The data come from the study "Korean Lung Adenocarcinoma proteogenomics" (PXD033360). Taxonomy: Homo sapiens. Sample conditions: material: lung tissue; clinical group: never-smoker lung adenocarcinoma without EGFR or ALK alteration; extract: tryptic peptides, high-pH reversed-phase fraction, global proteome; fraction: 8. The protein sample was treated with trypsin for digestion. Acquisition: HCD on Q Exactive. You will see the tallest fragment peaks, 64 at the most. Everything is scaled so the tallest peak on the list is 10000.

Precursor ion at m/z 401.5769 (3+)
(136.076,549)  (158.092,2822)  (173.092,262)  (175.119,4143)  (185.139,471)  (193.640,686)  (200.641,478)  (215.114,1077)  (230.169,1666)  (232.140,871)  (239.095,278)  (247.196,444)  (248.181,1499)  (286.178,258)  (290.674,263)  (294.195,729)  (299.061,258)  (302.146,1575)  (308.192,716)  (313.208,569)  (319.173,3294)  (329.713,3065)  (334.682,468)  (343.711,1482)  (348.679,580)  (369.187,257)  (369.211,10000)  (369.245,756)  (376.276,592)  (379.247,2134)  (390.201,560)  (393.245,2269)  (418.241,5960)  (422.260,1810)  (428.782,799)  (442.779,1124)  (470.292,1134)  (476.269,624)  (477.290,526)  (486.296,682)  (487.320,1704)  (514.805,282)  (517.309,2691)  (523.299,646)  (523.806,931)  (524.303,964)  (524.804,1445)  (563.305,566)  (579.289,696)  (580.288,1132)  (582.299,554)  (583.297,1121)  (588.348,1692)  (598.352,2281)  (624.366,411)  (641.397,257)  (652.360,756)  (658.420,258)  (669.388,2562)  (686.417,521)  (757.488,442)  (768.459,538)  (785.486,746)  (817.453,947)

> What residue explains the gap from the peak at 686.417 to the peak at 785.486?
A residue mass of 99.068, that of valine (V), matches the observed gap of 99.069.

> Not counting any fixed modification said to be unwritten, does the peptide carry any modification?
Yes. To be listed: a TMT 6/10/11-plex tag on the N-terminus.

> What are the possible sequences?
[+229.1629]-RTQAVVSGR
Assignment confidence: 99%

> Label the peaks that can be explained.
* 158.092 = y1-NH3
* 175.119 = y1
* 193.640 = b1++
* 215.114 = y2-NH3
* 230.169 = tag ion
* 232.140 = y2
* 286.178 = int(VVS)
* 302.146 = y3-NH3
* 308.192 = b3++
* 319.173 = y3
* 343.711 = b4++
* 393.245 = b5++
* 418.241 = y4
* 442.779 = b6++
* 470.292 = b2-NH3
* 477.290 = b7-H2O++
* 486.296 = b7++
* 487.320 = b2
* 514.805 = b8++
* 517.309 = y5
* 588.348 = y6
* 598.352 = b3-NH3
* 658.420 = a4
* 669.388 = b4-NH3
* 686.417 = b4
* 757.488 = a5
* 768.459 = b5-NH3
* 785.486 = b5
* 817.453 = y8

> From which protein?
YTH domain-containing protein 1 (YTHDC1, Q96MU7), residues 666 to 674.

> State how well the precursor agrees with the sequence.
The deviation from the calculated m/z of 401.5771 is -0.4 ppm.